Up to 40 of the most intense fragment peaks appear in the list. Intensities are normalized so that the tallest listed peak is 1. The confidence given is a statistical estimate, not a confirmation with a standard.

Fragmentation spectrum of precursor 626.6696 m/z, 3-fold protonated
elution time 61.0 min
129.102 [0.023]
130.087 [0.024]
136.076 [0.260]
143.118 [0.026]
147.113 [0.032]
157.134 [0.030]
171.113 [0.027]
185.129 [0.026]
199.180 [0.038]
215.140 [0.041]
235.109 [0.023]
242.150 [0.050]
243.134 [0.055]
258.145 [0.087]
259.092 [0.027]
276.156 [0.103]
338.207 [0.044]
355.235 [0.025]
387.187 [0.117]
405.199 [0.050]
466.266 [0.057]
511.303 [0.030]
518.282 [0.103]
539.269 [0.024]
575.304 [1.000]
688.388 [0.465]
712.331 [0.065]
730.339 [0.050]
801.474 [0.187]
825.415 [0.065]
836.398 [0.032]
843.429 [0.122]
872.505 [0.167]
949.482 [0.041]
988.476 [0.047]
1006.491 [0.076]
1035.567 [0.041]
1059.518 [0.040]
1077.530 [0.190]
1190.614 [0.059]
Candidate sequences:
* ELLQMDLYALLGIEEK | 99%
Modifications: none
Chemical formula: C85H140N18O27S
Monoisotopic mass: 1876.9856 Da
Cleavages seen: 11 of 15
Protein match: DnaJ homolog subfamily C member 17 (DNAJC17, Q9NVM6)
Residues: 6-21
Taxon: Homo sapiens
Observed mass: 1876.987 Da
Order not fixed by the main ion series: E1-L2, L3-D6
Fragment assignments:
mz,ion
129.10,y1-H2O
130.09,y1-NH3
136.08,immonium Y
143.12,internal-LG-CO
147.11,y1
157.13,internal-AL-CO
171.11,internal-LG
185.13,internal-AL
215.14,a2
235.11,internal-YA
242.15,internal-LQ
243.13,b2
258.15,y2-H2O
259.09,internal-EE
276.16,y2
338.21,b3-H2O
355.24,internal-LLQ
387.19,y3-H2O
405.20,y3
466.27,b4-H2O
518.28,y4
575.30,y5
688.39,y6
712.33,b6-H2O
730.34,b6
801.47,y7
825.42,b7-H2O
843.43,b7
872.51,y8
988.48,b8-H2O
1006.49,b8
1035.57,y9
1059.52,b9-H2O
1077.53,b9
1190.61,b10

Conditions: The sample was prepared from Homo sapiens. The peptides come from proteins digested with trypsin. Peptides were fragmented with HCD.